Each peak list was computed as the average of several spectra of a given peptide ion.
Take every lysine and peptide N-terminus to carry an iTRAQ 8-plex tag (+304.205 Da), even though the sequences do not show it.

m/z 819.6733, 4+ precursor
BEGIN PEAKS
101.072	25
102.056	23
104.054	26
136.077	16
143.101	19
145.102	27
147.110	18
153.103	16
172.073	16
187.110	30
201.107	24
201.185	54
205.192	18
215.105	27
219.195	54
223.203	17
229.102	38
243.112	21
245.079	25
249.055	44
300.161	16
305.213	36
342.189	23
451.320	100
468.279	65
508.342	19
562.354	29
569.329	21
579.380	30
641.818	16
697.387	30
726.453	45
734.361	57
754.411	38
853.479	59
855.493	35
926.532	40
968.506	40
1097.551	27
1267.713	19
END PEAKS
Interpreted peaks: 451.320 y1 | 579.380 y2 | 726.453 y3 | 855.493 y4 | 926.532 y5 | 1267.713 y8 | 468.279 b1 | 569.329 b2 | 697.387 b3 | 754.411 b4 | 853.479 b5 | 968.506 b6 | 1097.551 b7 | 562.354 y2-17 | 172.073 int. GN | 187.110 int. VD-28 | 201.107 int. PM-28 | 215.105 int. VD | 229.102 int. PM | 243.112 int. GNA | 245.079 int. DE | 300.161 int. AID | 342.189 int. PML | 101.072 imm. Q | 102.056 imm. E | 104.054 imm. M | 136.077 imm. Y | 305.213 cleaved tag
Candidate peptides:
  YTQGVDEQGNAIDVVDPMLAEFQK - 0.99
PTMs: only the fixed ones | Calculated monoisotopic mass: 3274.6641 Da | Share of listed intensity explained: 72% | Residues whose order the peaks leave open: Q8-D16, P17-L19

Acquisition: Sample: Escherichia coli. Fragmentation was carried out by HCD.